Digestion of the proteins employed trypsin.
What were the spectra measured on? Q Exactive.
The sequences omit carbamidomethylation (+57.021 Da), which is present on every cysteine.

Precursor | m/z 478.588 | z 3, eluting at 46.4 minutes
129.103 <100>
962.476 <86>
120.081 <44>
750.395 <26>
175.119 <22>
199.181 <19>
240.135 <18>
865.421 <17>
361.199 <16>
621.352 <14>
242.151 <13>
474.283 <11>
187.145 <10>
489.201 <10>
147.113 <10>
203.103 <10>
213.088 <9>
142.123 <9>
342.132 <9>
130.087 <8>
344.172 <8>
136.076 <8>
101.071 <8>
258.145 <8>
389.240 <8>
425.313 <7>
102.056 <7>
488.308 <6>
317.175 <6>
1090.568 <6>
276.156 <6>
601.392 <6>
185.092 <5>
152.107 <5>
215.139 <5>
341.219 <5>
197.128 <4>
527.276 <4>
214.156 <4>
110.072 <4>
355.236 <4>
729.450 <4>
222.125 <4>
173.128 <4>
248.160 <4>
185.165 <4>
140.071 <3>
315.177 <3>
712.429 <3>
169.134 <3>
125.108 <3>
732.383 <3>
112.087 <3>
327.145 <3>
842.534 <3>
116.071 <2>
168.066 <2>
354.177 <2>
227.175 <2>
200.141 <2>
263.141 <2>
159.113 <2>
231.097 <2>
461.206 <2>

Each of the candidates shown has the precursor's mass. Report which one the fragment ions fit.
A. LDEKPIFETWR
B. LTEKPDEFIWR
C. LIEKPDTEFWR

Option B.

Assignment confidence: 99%
Ion assignments: 175.119 -> y1; 361.199 -> y2; 474.283 -> y3; 621.352 -> y4; 750.395 -> y5; 865.421 -> y6; 962.476 -> y7; 1090.568 -> y8; 215.139 -> b2; 344.172 -> y2-NH3; 732.383 -> y5-H2O; 197.128 -> b2-H2O; 187.145 -> a2; 185.092 -> int PD-CO; 203.103 -> int TE-CO; 213.088 -> int PD; 231.097 -> int TE; 240.135 -> int EK-H2O; 258.145 -> int EK; 342.132 -> int PDE; 489.201 -> int PDEF; 102.056 -> E immonium; 112.087 -> R-NH3 immonium; 120.081 -> F immonium
Apparently also in the isolation window: ILQIVIEK/2 at m/z 478.32, with 147.113 -> y1; 227.175 -> b2; 276.156 -> y2; 355.236 -> b3; 389.240 -> y3; 488.308 -> y4; 601.392 -> y5; 729.450 -> y6; 842.534 -> y7